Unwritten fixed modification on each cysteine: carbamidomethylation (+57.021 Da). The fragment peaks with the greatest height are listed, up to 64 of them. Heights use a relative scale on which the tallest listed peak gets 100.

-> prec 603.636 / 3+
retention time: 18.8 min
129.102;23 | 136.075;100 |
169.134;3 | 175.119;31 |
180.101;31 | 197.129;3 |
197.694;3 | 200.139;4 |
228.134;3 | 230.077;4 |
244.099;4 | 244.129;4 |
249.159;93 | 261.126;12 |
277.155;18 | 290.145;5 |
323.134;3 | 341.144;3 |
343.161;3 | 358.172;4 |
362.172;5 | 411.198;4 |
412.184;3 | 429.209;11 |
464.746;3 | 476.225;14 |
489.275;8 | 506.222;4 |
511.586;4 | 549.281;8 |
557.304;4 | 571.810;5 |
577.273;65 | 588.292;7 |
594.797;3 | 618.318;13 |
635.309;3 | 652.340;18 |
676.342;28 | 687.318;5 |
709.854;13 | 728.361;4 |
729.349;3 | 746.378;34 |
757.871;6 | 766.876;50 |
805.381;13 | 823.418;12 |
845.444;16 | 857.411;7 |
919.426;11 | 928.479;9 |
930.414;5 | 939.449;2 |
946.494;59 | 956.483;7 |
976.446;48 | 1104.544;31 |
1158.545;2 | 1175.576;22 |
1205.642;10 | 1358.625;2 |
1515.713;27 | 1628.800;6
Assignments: imm Y (136.075), a2 (249.159), y4 (577.273), y13++ (766.876), y8 (976.446), y1 (175.119), y9 (1104.544), y5 (676.342), y13-NH3 (1515.713), y10 (1175.576), b2 (277.155), y11++ (652.340), y3 (476.225), y12++ (709.854), y6 (805.381), y14++ (823.418), internal-NDKA (429.209), y7 (919.426), y14+++ (549.281), y10++ (588.292), y14-NH3 (1628.800), y13-H2O++ (757.871), y2 (290.145), internal-NDK (358.172), y13+++ (511.586), internal-ND (230.077), internal-DK (244.129), b4 (506.222), internal-KA (200.139), internal-LN (228.134), internal-LND (343.161), y10-NH3 (1158.545)
Match: YLNDKAKGNEVTWDR
Estimated confidence: 0.99
Not ruled out: none
Mods: none | Formula: C79H121N23O26 | Bonds covered: 14 of 14 | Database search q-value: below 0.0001 | Source protein: UTP--glucose-1-phosphate uridylyltransferase (SMACR_04810, A0A8S8ZWD4) | Organism: Sordaria macrospora | Observed mass: 1807.886 Da | Stretches of unproven order: none
Further peaks fit a co-eluting peptide: LM[Oxidation]TVQESVQR, 2+, precursor 603.81. Ions: b2 (261.126), b3 (362.172), y4 (489.275), y5 (618.318), y6 (746.378), y7 (845.444), y8 (946.494)

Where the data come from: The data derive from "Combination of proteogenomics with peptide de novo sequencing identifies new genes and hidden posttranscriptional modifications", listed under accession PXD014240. The sample was obtained from Sordaria macrospora. Conditions of this sample: strain: R19027 (wild type); genotype: wild type; genome: PRJNA391581; material: mycelium; time: 7 days; medium: BMM liquid medium; method: trypsin digestion, pH 8. The digestion used trypsin.